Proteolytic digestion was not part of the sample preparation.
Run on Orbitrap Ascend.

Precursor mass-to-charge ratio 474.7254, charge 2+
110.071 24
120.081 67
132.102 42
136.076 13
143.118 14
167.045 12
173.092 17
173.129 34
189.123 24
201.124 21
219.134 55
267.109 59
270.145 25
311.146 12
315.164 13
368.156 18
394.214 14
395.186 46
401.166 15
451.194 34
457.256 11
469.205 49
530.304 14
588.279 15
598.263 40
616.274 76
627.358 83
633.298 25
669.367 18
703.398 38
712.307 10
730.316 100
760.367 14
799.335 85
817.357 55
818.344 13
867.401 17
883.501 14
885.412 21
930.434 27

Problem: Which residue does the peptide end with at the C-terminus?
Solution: L/I, that is, leucine or isoleucine.

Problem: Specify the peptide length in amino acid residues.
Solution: Peptide length = 8 residues.

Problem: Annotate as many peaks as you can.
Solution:
Imm-H	110.071
Imm-F	120.081
y1	132.102
y2-H2O	201.124
y2	219.134
b2	267.109
y3-H2O	315.164
b3	368.156
b4-H2O	451.194
b4	469.205
a5	588.279
b5-H2O	598.263
b5	616.274
b6-H2O	712.307
b6	730.316
b7-H2O	799.335

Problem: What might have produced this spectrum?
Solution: {"HETTFNSI": 0.99}